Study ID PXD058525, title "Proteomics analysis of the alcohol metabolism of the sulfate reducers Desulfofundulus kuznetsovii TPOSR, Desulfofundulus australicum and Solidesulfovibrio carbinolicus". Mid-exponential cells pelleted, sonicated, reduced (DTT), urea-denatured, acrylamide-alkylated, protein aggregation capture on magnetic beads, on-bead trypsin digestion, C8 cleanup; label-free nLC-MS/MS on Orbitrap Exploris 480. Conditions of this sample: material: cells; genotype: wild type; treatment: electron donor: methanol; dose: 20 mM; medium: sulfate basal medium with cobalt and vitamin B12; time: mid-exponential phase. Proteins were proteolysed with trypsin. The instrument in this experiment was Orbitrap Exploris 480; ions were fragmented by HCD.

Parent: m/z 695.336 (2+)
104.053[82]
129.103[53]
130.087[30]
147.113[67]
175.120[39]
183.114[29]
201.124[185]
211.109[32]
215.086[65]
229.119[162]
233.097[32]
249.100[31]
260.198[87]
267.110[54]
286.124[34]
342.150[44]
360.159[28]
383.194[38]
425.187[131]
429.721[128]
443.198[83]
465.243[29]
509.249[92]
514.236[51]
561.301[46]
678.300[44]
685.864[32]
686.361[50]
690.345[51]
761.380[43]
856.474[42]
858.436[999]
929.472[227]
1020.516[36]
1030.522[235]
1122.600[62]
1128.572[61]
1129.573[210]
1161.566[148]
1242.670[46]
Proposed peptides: {"EVMTAPAETVGER": "highly likely"}
Share of listed intensity explained: 69%
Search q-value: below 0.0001
Order not fixed by the main ion series: E1-V2, T9-E12
Peak labels: y8 (858.436), y10 (1030.522), y9 (929.472), a2 (201.124), b2 (229.119), y11 (1161.566), y8^2 (429.721), b4-H2O (443.198), immonium M (104.053), internal MT-H2O (215.086), b5-H2O (514.236), y6 (690.345), y5 (561.301), b3-H2O (342.150), y7 (761.380), y1 (175.120), internal MT (233.097), b2-H2O (211.109), y9^2 (465.243), b3 (360.159)